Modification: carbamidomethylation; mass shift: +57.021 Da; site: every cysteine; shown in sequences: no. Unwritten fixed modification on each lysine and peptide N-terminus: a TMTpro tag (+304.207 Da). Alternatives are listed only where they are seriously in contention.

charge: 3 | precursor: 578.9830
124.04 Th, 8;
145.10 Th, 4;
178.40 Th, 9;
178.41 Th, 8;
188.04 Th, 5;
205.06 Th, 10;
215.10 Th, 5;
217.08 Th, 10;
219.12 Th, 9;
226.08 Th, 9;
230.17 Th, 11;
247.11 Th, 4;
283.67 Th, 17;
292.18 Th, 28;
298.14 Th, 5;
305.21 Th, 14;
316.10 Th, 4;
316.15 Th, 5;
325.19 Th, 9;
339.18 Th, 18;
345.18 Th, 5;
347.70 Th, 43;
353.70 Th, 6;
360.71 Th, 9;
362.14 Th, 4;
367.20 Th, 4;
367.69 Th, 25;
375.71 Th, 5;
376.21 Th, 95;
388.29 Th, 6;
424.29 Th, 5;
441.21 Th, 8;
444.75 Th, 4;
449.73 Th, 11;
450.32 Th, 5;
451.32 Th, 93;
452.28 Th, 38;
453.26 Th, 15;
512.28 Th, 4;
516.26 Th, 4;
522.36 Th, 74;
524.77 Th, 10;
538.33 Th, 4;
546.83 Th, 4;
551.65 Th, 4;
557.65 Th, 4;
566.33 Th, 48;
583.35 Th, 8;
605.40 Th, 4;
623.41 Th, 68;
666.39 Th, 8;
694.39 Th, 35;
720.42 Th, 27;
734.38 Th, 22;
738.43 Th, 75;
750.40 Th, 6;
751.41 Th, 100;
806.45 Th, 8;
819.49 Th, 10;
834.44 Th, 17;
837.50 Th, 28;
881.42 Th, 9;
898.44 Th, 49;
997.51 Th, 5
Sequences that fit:
#1 FNQGM(ox)VDTAK (confident)
Chemical formula: C63[13C]14H125N15[15N]4O23S | Error: +0.2 ppm | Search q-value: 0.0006 | Order not fixed by the main ion series: none
Assignments:
451.32 → y(1)
522.36 → y(2)
623.41 → y(3)
738.43 → y(4)
837.50 → y(5)
452.28 → b(1)
566.33 → b(2)
694.39 → b(3)
751.41 → b(4)
898.44 → b(5)
997.51 → b(6)
605.40 → y(3)-H2O
720.42 → y(4)-H2O
360.71 → y(4)-H2O++
819.49 → y(5)-H2O
512.28 → y(7)-H2O++
734.38 → b(4)-NH3
834.44 → b(5)-CH4SO
881.42 → b(5)-NH3
424.29 → a(1)
538.33 → a(2)
666.39 → a(3)
557.65 → prec-CH4SO+++
205.06 → GM(ox) internal
215.10 → VD internal
217.08 → DT internal
219.12 → M(ox)V-CO internal
247.11 → M(ox)V internal
298.14 → VDT-H2O internal
316.15 → VDT internal
362.14 → M(ox)VD internal
305.21 → tag ion

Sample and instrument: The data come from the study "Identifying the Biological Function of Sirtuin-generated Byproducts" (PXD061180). The sample material stems from Homo sapiens. Sample details: strain: HCT116; material: cell lysate; extract: soluble fraction after 48-58 °C heat gradient; multiplexed treatments: water control, O-acetyl-ADP-ribose, ADP-ribose, nicotinamide, NAD, AMP (1 mM each). Cleavage enzyme: trypsin. Fragmentation by HCD; spectra measured on Orbitrap Fusion Lumos.